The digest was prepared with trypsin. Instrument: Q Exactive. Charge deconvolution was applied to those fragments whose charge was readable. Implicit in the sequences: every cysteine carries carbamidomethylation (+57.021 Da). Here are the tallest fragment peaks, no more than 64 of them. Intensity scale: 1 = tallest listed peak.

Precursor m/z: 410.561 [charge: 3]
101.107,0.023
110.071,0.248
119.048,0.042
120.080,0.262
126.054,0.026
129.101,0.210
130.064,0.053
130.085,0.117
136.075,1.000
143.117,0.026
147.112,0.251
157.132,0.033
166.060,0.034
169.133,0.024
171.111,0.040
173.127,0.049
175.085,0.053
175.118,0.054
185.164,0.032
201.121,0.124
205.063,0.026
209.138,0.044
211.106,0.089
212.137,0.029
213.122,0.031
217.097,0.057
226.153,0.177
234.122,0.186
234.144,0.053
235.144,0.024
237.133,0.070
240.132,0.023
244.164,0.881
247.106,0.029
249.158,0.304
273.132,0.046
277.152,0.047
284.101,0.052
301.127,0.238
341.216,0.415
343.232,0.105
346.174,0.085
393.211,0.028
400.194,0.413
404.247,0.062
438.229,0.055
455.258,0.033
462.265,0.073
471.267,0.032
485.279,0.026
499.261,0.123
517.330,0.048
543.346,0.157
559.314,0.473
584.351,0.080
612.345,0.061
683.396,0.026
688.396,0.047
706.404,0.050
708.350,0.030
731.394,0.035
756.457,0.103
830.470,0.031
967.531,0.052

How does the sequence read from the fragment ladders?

The 3+ precursor at m/z 410.561 corresponds to a neutral mass of 1228.661 Da.

y ions read from the C-terminal end; the starting point is water plus a proton (19.018):
y1 147.112: +128.094 = K
y2 244.164: +97.052 = P
y3 341.216: +97.052 = P
y4 455.258: +114.042 = N
y ion 830.470: +375.212 = a stretch that the mass alone does not identify
y ion 967.531: +137.061 = H
MH+ minus the last y ion: 262.14 = a mass that would fit V + Y

b fragments, read from the N-terminus, starting with one proton (1.007):
b ion 400.194: +399.187 = a stretch that the mass alone does not identify
b ion 499.261: +99.067 = V
b ion 612.345: +113.084 = L/I

Joining the ladders at b 612.345 and y 455.258: 163.07 = Y

Partial sequence: [262.14]HVLYNPPK. L = Leu or Ile.

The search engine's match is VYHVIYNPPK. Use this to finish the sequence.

VY accounts for the 262.14 gap (calc. 262.132).
The peptide's calculated mass is 1228.660 Da.

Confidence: confident
Ion assignments:
147.112 → y1
244.164 → y2
341.216 → y3
171.111 → y3++
455.258 → y4
830.470 → y7
967.531 → y8
400.194 → b3
499.261 → b4
612.345 → b5
129.101 → y1-H2O
130.085 → y1-NH3
226.153 → y2-H2O
438.229 → y4-NH3
235.144 → a2
471.267 → a4
584.351 → a5
209.138 → int HV-CO
237.133 → int HV
249.158 → int IY-CO
273.132 → int YH-CO
277.152 → int IY
301.127 → int YH
101.107 → immonium K
110.071 → immonium H
136.075 → immonium Y